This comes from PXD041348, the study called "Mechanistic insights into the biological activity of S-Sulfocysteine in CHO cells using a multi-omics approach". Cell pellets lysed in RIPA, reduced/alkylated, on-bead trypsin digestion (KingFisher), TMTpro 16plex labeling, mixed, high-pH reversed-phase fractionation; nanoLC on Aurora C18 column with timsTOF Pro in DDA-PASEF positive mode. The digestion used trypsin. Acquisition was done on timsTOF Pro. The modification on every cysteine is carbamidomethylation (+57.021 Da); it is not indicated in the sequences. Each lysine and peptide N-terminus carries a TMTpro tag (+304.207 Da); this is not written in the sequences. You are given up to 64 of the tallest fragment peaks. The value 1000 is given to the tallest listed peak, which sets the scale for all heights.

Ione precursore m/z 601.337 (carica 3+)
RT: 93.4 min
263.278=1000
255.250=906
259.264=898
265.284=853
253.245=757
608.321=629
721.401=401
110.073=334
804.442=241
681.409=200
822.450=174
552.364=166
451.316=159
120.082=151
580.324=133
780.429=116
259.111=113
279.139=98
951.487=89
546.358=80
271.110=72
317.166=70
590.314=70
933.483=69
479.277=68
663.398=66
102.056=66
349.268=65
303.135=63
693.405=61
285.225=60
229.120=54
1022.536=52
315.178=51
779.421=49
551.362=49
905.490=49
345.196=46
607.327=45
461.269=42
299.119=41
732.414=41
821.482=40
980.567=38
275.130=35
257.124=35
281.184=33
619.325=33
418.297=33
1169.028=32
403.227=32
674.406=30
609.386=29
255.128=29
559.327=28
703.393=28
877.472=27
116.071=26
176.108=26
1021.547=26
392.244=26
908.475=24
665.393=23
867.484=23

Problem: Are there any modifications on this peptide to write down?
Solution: No, nothing to report.

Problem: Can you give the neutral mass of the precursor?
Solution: 1800.989 Da, from (m/z − 1.00728) × 3.

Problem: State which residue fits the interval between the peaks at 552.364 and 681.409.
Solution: The spacing comes out at 129.045. That corresponds to glutamate (E), residue mass 129.043.

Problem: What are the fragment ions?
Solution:
* 451.316 = y1 +K
* 552.364 = y2 +T
* 681.409 = y3 +E
* 980.567 = y6 +EAV
* 392.244 = b1 +S
* 479.277 = b2 +S
* 608.321 = b3 +E
* 721.401 = b4 +L
* 822.450 = b5 +T
* 951.487 = b6 +E
* 1022.536 = b7 +A
* 663.398 = y3-H2O
* 461.269 = b2-H2O
* 590.314 = b3-H2O
* 703.393 = b4-H2O
* 804.442 = b5-H2O
* 933.483 = b6-H2O
* 580.324 = a3
* 693.405 = a4
* 102.056 = immonium E

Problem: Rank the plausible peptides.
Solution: SSELTEAVETK
Posterior probability: 0.99
Alternatives: n/a

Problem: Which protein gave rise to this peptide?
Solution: Trans-Golgi network integral membrane protein 2 (Tgoln2, A0A9J7GGY1), residues 501 to 511; the same sequence is also encoded elsewhere (other genes: 2).

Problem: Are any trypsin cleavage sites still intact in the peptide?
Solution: Zero.

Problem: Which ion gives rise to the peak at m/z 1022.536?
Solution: m/z 1022.536 is identified as b7, representing the first 7 residues (SSELTEA), charge 1+.

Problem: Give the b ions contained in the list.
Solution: b1, b2, b3, b4, b5, b6 and b7.